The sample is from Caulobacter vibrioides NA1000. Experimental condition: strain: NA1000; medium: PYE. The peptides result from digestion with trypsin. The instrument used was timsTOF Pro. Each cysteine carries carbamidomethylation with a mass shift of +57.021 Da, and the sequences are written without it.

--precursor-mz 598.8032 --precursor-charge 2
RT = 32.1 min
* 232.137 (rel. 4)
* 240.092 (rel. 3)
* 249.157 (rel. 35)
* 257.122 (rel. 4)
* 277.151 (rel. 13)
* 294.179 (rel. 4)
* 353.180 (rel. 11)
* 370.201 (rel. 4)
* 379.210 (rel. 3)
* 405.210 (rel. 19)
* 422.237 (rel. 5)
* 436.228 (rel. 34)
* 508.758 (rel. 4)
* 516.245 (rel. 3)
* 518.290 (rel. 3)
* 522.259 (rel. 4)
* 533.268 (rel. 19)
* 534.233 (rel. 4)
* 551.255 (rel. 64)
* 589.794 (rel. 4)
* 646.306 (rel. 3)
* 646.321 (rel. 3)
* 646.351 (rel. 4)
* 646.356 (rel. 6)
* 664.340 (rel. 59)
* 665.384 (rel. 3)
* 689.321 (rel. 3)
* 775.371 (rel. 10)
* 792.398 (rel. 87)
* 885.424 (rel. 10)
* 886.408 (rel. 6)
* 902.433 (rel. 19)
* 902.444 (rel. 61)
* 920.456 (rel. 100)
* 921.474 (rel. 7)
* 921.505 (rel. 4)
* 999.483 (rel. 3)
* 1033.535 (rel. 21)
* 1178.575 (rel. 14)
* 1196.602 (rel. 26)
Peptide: YLQQLDGFGR, 0.99
PTMs: none | Elemental formula: C54H81N15O16 | Theoretical neutral mass: 1195.5986 Da | Precursor mass error: -5.6 ppm | Bond coverage: 8 of 9 | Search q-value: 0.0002 | Taxon: Caulobacter vibrioides | Termini: one end was not made by the enzyme | Order not shown by the fragments: G9-R10
Labelled peaks: y_2 (232.137) | a_2 (249.157) | int(QQ) (257.122) | b_2 (277.151) | y_3 (379.210) | b_3 (405.210) | y_4 (436.228) | y_9-NH3 2+ (508.758) | b_4-NH3 (516.245) | b_4 (533.268) | y_5-NH3 (534.233) | y_5 (551.255) | precursor-H2O 2+ (589.794) | y_6-H2O (646.321) | b_5 (646.356) | y_6 (664.340) | y_7-NH3 (775.371) | y_7 (792.398) | y_8-H2O (902.444) | y_8 (920.456) | y_9 (1033.535) | precursor (1196.602)